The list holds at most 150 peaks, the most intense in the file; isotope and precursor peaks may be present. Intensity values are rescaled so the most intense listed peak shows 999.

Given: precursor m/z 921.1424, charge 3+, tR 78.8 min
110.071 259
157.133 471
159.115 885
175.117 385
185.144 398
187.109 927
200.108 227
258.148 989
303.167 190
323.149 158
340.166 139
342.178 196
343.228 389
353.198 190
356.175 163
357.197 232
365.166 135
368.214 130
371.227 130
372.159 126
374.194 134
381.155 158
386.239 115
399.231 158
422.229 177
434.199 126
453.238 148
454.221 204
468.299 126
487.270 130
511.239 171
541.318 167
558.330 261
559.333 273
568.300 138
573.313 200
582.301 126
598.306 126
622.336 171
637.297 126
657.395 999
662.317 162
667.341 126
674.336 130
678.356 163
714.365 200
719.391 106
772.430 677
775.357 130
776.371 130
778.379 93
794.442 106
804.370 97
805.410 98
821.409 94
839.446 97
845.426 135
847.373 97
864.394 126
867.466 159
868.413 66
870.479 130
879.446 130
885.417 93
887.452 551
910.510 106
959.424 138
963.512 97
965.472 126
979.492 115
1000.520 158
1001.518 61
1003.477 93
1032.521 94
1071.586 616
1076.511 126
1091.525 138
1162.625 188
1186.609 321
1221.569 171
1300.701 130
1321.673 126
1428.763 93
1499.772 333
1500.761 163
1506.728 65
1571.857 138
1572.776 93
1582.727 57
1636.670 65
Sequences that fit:
- SVAIVNQVENHAAELDALDDVALAQR: likely, 70%
- SVAIVNQAENHVAELDALDDVALAQR: unlikely, 20%
Different peptides fit this precursor.
Measured neutral mass: 2760.405 Da
Marked peaks (first sequence): 175.117 y1 +R | 558.330 y5 | 657.395 y6 +V | 772.430 y7 +D | 887.452 y8 +D | 1000.520 y9 +L | 1071.586 y10 +A | 1186.609 y11 +D | 1499.772 y14 +AEL | 187.109 b2 +SV | 258.148 b3 +A | 371.227 b4 +I | 667.341 b13++ | 541.318 y5-NH3 | 845.426 y16-H2O++ | 794.442 b8-NH3 | 159.115 a2 | 342.178 int. VNQ | 110.071 Imm-H | 1001.518 y9 iso1

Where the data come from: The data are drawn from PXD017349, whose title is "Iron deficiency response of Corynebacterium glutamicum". The material is from Corynebacterium glutamicum ATCC 13032. Conditions of this sample: strain: ATCC 13032; genotype: wild type; material: cells; medium: glucose minimal medium; time: late exponential phase; treatment: regular iron; dose: 36 µM iron. Protease for the digest: trypsin. Measurements were performed with TripleTOF 6600 as the instrument.